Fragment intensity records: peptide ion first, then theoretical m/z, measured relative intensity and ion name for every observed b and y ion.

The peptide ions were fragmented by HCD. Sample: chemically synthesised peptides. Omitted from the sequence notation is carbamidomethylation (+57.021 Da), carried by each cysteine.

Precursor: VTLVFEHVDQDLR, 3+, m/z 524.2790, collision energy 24
mass:175.1190; intensity:2; ann:y(1)
mass:201.1234; intensity:37; ann:b(2)
mass:288.2030; intensity:33; ann:y(2)
mass:314.2074; intensity:5; ann:b(3)
mass:413.2758; intensity:2; ann:b(4)
mass:441.7250; intensity:7; ann:y(7)++
mass:506.2463; intensity:5; ann:y(8)++
mass:531.2885; intensity:3; ann:y(4)
mass:579.7805; intensity:41; ann:y(9)++
mass:629.3148; intensity:48; ann:y(10)++
mass:646.3155; intensity:6; ann:y(5)
mass:685.8568; intensity:100; ann:y(11)++
mass:736.3806; intensity:48; ann:y(12)++
mass:745.3839; intensity:4; ann:y(6)
mass:882.4428; intensity:3; ann:y(7)
mass:1011.4854; intensity:2; ann:y(8)
mass:1158.5538; intensity:2; ann:y(9)

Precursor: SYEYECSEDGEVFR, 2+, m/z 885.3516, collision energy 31
mass:175.1190; intensity:24; ann:y(1)
mass:251.1026; intensity:84; ann:b(2)
mass:322.1874; intensity:19; ann:y(2)
mass:380.1452; intensity:62; ann:b(3)
mass:421.2558; intensity:24; ann:y(3)
mass:543.2086; intensity:7; ann:b(4)
mass:549.7297; intensity:5; ann:y(9)++
mass:607.3198; intensity:88; ann:y(5)
mass:722.3468; intensity:31; ann:y(6)
mass:851.3893; intensity:29; ann:y(7)
mass:938.4214; intensity:71; ann:y(8)
mass:1098.4520; intensity:100; ann:y(9)
mass:1227.4946; intensity:88; ann:y(10)
mass:1390.5580; intensity:83; ann:y(11)
mass:1519.6006; intensity:29; ann:y(12)

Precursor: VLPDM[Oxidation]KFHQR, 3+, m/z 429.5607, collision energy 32
mass:175.1190; intensity:26; ann:y(1)
mass:213.1598; intensity:30; ann:b(2)
mass:220.6219; intensity:4; ann:y(3)++
mass:294.1561; intensity:5; ann:y(4)++
mass:303.1775; intensity:30; ann:y(2)
mass:358.2036; intensity:12; ann:y(5)++
mass:424.2227; intensity:11; ann:b(7)++
mass:431.7213; intensity:50; ann:y(6)++
mass:440.2365; intensity:54; ann:y(3)
mass:489.2347; intensity:48; ann:y(7)++
mass:537.7611; intensity:100; ann:y(8)++
mass:587.3049; intensity:74; ann:y(4)
mass:594.3032; intensity:6; ann:y(9)++
mass:715.3998; intensity:38; ann:y(5)
mass:862.4352; intensity:9; ann:y(6)
mass:977.4622; intensity:10; ann:y(7)

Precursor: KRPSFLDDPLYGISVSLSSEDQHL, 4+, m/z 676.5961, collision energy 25
mass:132.1019; intensity:23; ann:y(1)
mass:269.1608; intensity:10; ann:y(2)
mass:364.6641; intensity:4; ann:y(6)++
mass:365.2239; intensity:3; ann:b(6)++
mass:397.2194; intensity:8; ann:y(3)
mass:408.1801; intensity:15; ann:y(7)++
mass:464.7222; intensity:8; ann:y(8)++
mass:480.2509; intensity:17; ann:b(8)++
mass:501.6049; intensity:7; ann:b(13)+++
mass:508.2382; intensity:7; ann:y(9)++
mass:512.2463; intensity:17; ann:y(4)
mass:528.7773; intensity:4; ann:b(9)++
mass:530.6156; intensity:17; ann:b(14)+++
mass:585.3193; intensity:24; ann:b(10)++
mass:592.6490; intensity:23; ann:b(16)+++
mass:601.2884; intensity:4; ann:y(11)++
mass:641.2889; intensity:22; ann:y(5)
mass:659.3544; intensity:15; ann:b(18)+++
mass:666.8510; intensity:29; ann:b(11)++
mass:695.3617; intensity:35; ann:b(12)++
mass:728.3210; intensity:61; ann:y(6)
mass:751.9037; intensity:69; ann:b(13)++
mass:795.4197; intensity:54; ann:b(14)++
mass:815.3530; intensity:100; ann:y(7)
mass:824.4149; intensity:12; ann:y(15)++
mass:844.9540; intensity:34; ann:b(15)++
mass:888.4700; intensity:56; ann:b(16)++
mass:928.4371; intensity:23; ann:y(8)
mass:945.0120; intensity:17; ann:b(17)++
mass:959.4945; intensity:11; ann:b(8)
mass:988.5280; intensity:8; ann:b(18)++
mass:1015.4691; intensity:27; ann:y(9)

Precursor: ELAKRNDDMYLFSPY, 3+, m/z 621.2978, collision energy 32
mass:182.0812; intensity:5; ann:y(1)
mass:243.1339; intensity:5; ann:b(2)
mass:279.1339; intensity:100; ann:y(2)
mass:366.1660; intensity:8; ann:y(3)
mass:471.7356; intensity:1; ann:b(8)++
mass:537.2559; intensity:2; ann:b(9)++
mass:618.7875; intensity:5; ann:b(10)++
mass:675.3295; intensity:6; ann:b(11)++
mass:748.8638; intensity:1; ann:b(12)++
mass:792.3798; intensity:2; ann:b(13)++
mass:1236.5677; intensity:1; ann:b(10)

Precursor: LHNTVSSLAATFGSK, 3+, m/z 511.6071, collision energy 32
mass:147.1128; intensity:5; ann:y(1)
mass:219.6210; intensity:1; ann:y(4)++
mass:234.1448; intensity:10; ann:y(2)
mass:251.1503; intensity:21; ann:b(2)
mass:270.1448; intensity:5; ann:y(5)++
mass:283.1583; intensity:2; ann:b(5)++
mass:291.1663; intensity:24; ann:y(3)
mass:326.6743; intensity:3; ann:b(6)++
mass:365.1932; intensity:7; ann:b(3)
mass:370.1903; intensity:2; ann:b(7)++
mass:426.7323; intensity:3; ann:b(8)++
mass:438.2347; intensity:29; ann:y(4)
mass:466.2408; intensity:25; ann:b(4)
mass:539.2824; intensity:39; ann:y(5)
mass:548.2933; intensity:3; ann:b(11)++
mass:565.3093; intensity:20; ann:b(5)
mass:610.3195; intensity:71; ann:y(6)
mass:652.3413; intensity:5; ann:b(6)
mass:681.3566; intensity:100; ann:y(7)
mass:739.3734; intensity:23; ann:b(7)
mass:794.4407; intensity:11; ann:y(8)
mass:852.4574; intensity:7; ann:b(8)
mass:881.4727; intensity:7; ann:y(9)
mass:923.4945; intensity:3; ann:b(9)
mass:968.5048; intensity:7; ann:y(10)
mass:994.5316; intensity:1; ann:b(10)

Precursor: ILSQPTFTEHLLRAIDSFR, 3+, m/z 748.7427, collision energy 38
mass:175.1190; intensity:24; ann:y(1)
mass:227.1754; intensity:29; ann:b(2)
mass:314.2074; intensity:4; ann:b(3)
mass:322.1874; intensity:3; ann:y(2)
mass:409.2194; intensity:61; ann:y(3)
mass:524.2463; intensity:4; ann:y(4)
mass:614.3515; intensity:19; ann:y(10)++
mass:678.8727; intensity:4; ann:y(11)++
mass:708.3675; intensity:7; ann:y(6)
mass:729.3966; intensity:13; ann:y(12)++
mass:802.9308; intensity:13; ann:y(13)++
mass:853.4547; intensity:23; ann:y(14)++
mass:901.9810; intensity:100; ann:y(15)++
mass:966.0103; intensity:4; ann:y(16)++
mass:1009.5264; intensity:34; ann:y(17)++
mass:1066.0684; intensity:9; ann:y(18)++

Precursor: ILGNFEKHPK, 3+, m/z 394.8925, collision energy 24
mass:147.1128; intensity:2; ann:y(1)
mass:227.1754; intensity:5; ann:b(2)
mass:244.1656; intensity:12; ann:y(2)
mass:381.2245; intensity:3; ann:y(3)
mass:393.2189; intensity:2; ann:y(6)++
mass:450.2403; intensity:4; ann:y(7)++
mass:478.7511; intensity:76; ann:y(8)++
mass:509.3195; intensity:2; ann:y(4)
mass:535.2931; intensity:100; ann:y(9)++
mass:638.3621; intensity:3; ann:y(5)
mass:785.4304; intensity:3; ann:y(6)

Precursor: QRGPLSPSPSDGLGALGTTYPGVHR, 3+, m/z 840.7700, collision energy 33
mass:175.1190; intensity:23; ann:y(1)
mass:283.1639; intensity:7; ann:y(5)++
mass:285.1670; intensity:5; ann:b(2)
mass:312.1779; intensity:8; ann:y(2)
mass:342.1884; intensity:4; ann:b(3)
mass:411.2463; intensity:3; ann:y(3)
mass:468.2677; intensity:4; ann:y(4)
mass:552.3253; intensity:15; ann:b(5)
mass:565.3205; intensity:53; ann:y(5)
mass:590.2913; intensity:11; ann:b(12)++
mass:639.3573; intensity:25; ann:b(6)
mass:646.8333; intensity:4; ann:b(13)++
mass:675.3441; intensity:17; ann:b(14)++
mass:710.8626; intensity:12; ann:b(15)++
mass:728.3839; intensity:27; ann:y(6)
mass:823.4421; intensity:33; ann:b(8)
mass:829.4315; intensity:24; ann:y(7)
mass:849.4339; intensity:5; ann:y(17)++
mass:930.4792; intensity:20; ann:y(8)
mass:987.5007; intensity:100; ann:y(9)
mass:1100.5847; intensity:32; ann:y(10)
mass:1122.5538; intensity:15; ann:b(11)
mass:1171.6218; intensity:12; ann:y(11)
mass:1179.5753; intensity:16; ann:b(12)
mass:1228.6433; intensity:30; ann:y(12)
mass:1292.6593; intensity:5; ann:b(13)
mass:1341.7274; intensity:4; ann:y(13)
mass:1398.7488; intensity:5; ann:y(14)
mass:1420.7179; intensity:10; ann:b(15)

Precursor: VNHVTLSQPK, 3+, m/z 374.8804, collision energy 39
mass:147.1128; intensity:24; ann:y(1)
mass:244.1656; intensity:100; ann:y(2)
mass:276.1505; intensity:5; ann:b(5)++
mass:351.1775; intensity:53; ann:b(3)
mass:372.2242; intensity:1; ann:y(3)
mass:450.2459; intensity:4; ann:b(4)
mass:459.2562; intensity:14; ann:y(4)
mass:551.2936; intensity:2; ann:b(5)
mass:572.3402; intensity:5; ann:y(5)
mass:673.3879; intensity:6; ann:y(6)
mass:772.4564; intensity:3; ann:y(7)

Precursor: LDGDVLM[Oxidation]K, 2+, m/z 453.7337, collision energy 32
mass:147.1128; intensity:13; ann:y(1)
mass:229.1183; intensity:59; ann:b(2)
mass:286.1397; intensity:5; ann:b(3)
mass:294.1482; intensity:77; ann:y(2)
mass:311.1674; intensity:3; ann:y(5)++
mass:401.1667; intensity:8; ann:b(4)
mass:407.2323; intensity:47; ann:y(3)
mass:500.2351; intensity:17; ann:b(5)
mass:506.3007; intensity:38; ann:y(4)
mass:621.3276; intensity:8; ann:y(5)
mass:678.3491; intensity:89; ann:y(6)
mass:793.3760; intensity:100; ann:y(7)

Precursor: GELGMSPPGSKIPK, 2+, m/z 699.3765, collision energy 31
mass:147.1128; intensity:7; ann:y(1)
mass:187.0713; intensity:18; ann:b(2)
mass:244.1656; intensity:43; ann:y(2)
mass:300.1554; intensity:10; ann:b(3)
mass:357.1768; intensity:13; ann:b(4)
mass:357.2496; intensity:4; ann:y(3)
mass:363.7291; intensity:3; ann:y(7)++
mass:412.2554; intensity:14; ann:y(8)++
mass:455.7715; intensity:7; ann:y(9)++
mass:485.3446; intensity:1; ann:y(4)
mass:488.2173; intensity:7; ann:b(5)
mass:521.2917; intensity:2; ann:y(10)++
mass:549.8024; intensity:8; ann:y(11)++
mass:572.3766; intensity:1; ann:y(5)
mass:575.2494; intensity:6; ann:b(6)
mass:606.3445; intensity:15; ann:y(12)++
mass:629.3981; intensity:2; ann:y(6)
mass:726.4509; intensity:19; ann:y(7)
mass:823.5036; intensity:100; ann:y(8)
mass:910.5356; intensity:48; ann:y(9)
mass:913.4084; intensity:1; ann:b(10)
mass:1041.5762; intensity:11; ann:y(10)
mass:1098.5975; intensity:21; ann:y(11)
mass:1154.5874; intensity:15; ann:b(12)
mass:1211.6816; intensity:3; ann:y(12)

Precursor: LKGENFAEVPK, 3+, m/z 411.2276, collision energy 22
mass:147.1128; intensity:5; ann:y(1)
mass:236.6419; intensity:2; ann:y(4)++
mass:242.1863; intensity:4; ann:b(2)
mass:244.1656; intensity:76; ann:y(2)
mass:271.6503; intensity:4; ann:b(5)++
mass:272.1605; intensity:14; ann:y(5)++
mass:343.2340; intensity:26; ann:y(3)
mass:345.1845; intensity:16; ann:b(6)++
mass:345.6947; intensity:18; ann:y(6)++
mass:380.7030; intensity:7; ann:b(7)++
mass:402.7162; intensity:1; ann:y(7)++
mass:428.2504; intensity:4; ann:b(4)
mass:445.2243; intensity:2; ann:b(8)++
mass:472.2766; intensity:100; ann:y(4)
mass:542.2933; intensity:31; ann:b(5)
mass:543.3137; intensity:96; ann:y(5)
mass:559.7957; intensity:17; ann:y(10)++
mass:689.3617; intensity:39; ann:b(6)
mass:690.3821; intensity:21; ann:y(6)
mass:760.3988; intensity:4; ann:b(7)
mass:804.4250; intensity:1; ann:y(7)
mass:889.4414; intensity:4; ann:b(8)